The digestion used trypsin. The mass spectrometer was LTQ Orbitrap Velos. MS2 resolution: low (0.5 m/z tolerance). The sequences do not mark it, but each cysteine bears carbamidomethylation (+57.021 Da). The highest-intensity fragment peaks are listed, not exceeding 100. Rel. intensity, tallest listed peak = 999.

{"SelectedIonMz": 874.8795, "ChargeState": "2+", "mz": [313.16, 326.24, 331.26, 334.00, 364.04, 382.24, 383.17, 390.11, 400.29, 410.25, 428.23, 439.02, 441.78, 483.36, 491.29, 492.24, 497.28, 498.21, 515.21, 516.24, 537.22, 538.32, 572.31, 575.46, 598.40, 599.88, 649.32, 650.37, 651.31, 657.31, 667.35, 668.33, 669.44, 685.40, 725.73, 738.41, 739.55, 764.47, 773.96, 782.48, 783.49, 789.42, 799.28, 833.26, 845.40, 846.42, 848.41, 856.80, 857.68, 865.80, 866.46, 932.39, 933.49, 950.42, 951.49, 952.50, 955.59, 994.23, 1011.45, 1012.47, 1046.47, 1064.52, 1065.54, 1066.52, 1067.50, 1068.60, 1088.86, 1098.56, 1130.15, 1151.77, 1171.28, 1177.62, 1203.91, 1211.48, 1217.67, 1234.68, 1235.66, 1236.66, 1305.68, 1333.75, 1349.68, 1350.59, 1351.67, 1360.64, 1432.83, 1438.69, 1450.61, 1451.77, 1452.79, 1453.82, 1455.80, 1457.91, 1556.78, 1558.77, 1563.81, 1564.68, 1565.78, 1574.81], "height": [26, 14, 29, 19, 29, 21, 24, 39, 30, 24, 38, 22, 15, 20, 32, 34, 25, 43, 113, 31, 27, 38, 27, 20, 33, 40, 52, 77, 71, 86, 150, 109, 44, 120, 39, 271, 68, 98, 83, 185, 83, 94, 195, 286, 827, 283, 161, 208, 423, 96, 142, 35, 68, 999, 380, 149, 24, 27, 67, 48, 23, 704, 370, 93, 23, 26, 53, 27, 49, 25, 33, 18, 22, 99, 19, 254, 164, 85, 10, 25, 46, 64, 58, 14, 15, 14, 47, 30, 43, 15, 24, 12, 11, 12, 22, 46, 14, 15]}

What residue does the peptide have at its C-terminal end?
It is arginine (R).

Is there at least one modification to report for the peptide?
None.

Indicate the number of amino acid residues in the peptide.
16 residues in total.

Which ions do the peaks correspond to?
- 382.24: b4-H2O+
- 383.17: b4-NH3+
- 390.11: y3+
- 400.29: b4+
- 491.29: y4+
- 497.28: b5-H2O+
- 498.21: b5-NH3+
- 515.21: b5+
- 516.24: b5+ 13C
- 572.31: b6+
- 657.31: a7+
- 667.35: b7-H2O+
- 685.40: b7+
- 738.41: y6+
- 739.55: y6+ 13C
- 773.96: y14-H2O++
- 782.48: b8-NH3+
- 783.49: b8-NH3+ 13C
- 799.28: b8+
- 865.80: prec-H2O++
- 932.39: y8-H2O+
- 933.49: y8-NH3+
- 950.42: y8+
- 951.49: y8+ 13C
- 1011.45: b10+
- 1012.47: b10+ 13C
- 1046.47: y9-H2O+
- 1064.52: y9+
- 1065.54: y9+ 13C
- 1098.56: b11+
- 1234.68: y11+
- 1235.66: y11+ 13C
- 1349.68: y12+
- 1450.61: y13+
- 1451.77: y13+ 13C
- 1564.68: y14+
- 1565.78: y14+ 13C

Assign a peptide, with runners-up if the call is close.
SPNTDGINPDSCTNTR [99%]

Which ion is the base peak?
The annotation at m/z 950.42 is y8+, which stands for the last 8 residues (PDSCTNTR), charge 1+.

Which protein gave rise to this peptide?
Uncharacterized protein (POPTR_001G100000v4, A0ACC0TI31, Populus trichocarpa), residues 236 to 251 (not unique: other genes encoding it, 5).